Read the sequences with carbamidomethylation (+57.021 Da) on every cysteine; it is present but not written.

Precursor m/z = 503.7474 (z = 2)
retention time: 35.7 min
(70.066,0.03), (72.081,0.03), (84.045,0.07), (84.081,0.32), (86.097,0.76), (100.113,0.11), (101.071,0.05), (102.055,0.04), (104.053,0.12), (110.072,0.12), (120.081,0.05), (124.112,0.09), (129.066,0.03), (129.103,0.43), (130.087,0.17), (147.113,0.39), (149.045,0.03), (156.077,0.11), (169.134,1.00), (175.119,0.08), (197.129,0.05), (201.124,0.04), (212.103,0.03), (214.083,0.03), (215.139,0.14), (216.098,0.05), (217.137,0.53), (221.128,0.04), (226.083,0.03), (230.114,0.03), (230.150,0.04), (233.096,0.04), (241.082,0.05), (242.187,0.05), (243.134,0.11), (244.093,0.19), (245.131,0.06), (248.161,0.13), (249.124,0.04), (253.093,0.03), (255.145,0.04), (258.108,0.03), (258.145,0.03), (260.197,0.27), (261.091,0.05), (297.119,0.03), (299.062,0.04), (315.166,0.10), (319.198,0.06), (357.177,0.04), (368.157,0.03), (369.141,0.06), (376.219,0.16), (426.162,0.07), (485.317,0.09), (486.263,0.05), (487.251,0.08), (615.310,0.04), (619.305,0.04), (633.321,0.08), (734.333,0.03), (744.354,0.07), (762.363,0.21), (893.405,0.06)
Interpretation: LMEEQGATK
Match probability: 0.99
Other contenders: none
Modifications: none
Elemental formula: C41H71N11O16S
Error: +0.1 ppm
Share of listed intensity explained: 53%
Annotation:
* 84.045 = immonium E-H2O
* 84.081 = immonium K-NH3
* 86.097 = immonium L/I
* 101.071 = immonium Q
* 102.055 = immonium E
* 104.053 = immonium M
* 129.103 = y1-H2O
* 130.087 = y1-NH3
* 147.113 = y1
* 212.103 = internal GAT-H2O
* 217.137 = a2
* 230.114 = internal GAT
* 230.150 = y2-H2O
* 245.131 = b2
* 248.161 = y2
* 319.198 = y3
* 376.219 = y4
* 486.263 = y5-H2O
* 487.251 = y5-NH3
* 615.310 = y6-H2O
* 633.321 = y6
* 744.354 = y7-H2O
* 762.363 = y7
* 893.405 = y8

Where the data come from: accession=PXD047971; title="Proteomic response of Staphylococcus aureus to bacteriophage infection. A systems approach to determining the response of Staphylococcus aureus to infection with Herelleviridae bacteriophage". The sample was taken from Staphylococcus aureus. Conditions of this sample: strain: SA191REV (sequence type 239); material: cells; medium: LB. Digestion protease: trypsin. Spectra were acquired on Q Exactive HF.